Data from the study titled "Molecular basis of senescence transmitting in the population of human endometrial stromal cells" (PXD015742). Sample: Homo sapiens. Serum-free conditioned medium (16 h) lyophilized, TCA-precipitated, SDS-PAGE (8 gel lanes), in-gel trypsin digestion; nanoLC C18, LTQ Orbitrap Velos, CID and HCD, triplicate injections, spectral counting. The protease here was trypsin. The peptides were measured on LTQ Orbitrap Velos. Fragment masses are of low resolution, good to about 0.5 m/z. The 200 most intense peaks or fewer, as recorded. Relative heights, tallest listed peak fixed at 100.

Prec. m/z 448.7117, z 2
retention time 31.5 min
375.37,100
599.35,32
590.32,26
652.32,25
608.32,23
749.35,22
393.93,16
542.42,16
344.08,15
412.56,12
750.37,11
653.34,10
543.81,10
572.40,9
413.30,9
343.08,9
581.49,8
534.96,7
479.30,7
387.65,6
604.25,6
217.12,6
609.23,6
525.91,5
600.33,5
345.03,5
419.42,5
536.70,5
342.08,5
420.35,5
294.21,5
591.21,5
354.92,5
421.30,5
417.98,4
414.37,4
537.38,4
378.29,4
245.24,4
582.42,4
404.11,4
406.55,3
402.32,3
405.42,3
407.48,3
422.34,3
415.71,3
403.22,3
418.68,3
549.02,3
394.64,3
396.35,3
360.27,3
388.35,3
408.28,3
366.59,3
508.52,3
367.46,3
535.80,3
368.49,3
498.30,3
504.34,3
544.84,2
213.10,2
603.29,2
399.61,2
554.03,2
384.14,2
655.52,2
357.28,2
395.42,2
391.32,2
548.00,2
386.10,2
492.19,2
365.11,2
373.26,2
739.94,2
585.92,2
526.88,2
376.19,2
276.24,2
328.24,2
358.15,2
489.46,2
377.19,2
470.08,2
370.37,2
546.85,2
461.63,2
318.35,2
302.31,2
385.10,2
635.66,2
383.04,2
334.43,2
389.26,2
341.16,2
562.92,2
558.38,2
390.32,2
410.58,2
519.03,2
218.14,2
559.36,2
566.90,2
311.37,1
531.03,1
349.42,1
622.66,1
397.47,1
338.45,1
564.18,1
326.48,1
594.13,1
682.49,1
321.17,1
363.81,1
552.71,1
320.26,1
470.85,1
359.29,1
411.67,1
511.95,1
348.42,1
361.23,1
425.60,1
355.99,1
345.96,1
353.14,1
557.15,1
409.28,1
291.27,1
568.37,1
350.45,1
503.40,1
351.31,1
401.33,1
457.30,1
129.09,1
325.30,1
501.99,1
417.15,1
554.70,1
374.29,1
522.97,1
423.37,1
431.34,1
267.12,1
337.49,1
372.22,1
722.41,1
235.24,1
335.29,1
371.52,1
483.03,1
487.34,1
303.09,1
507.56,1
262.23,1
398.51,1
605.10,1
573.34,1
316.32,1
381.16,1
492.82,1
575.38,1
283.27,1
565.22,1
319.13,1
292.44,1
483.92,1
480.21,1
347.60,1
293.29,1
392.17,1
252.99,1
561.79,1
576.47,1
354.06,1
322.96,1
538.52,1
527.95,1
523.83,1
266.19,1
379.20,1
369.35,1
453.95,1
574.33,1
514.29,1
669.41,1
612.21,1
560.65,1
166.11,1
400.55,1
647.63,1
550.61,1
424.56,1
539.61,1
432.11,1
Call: KDM[+15.9949]MDIK
Confidence in the match: 25%
Also possible: KDMM[+15.9949]DIK, probability 5%
These differ only in where the modification sits.
Precursor neutral mass: 895.409 Da
Labelled peaks for the leading candidate:
373.26,b_3-H2O
375.37,y_3
376.19,y_3 13C
391.32,b_3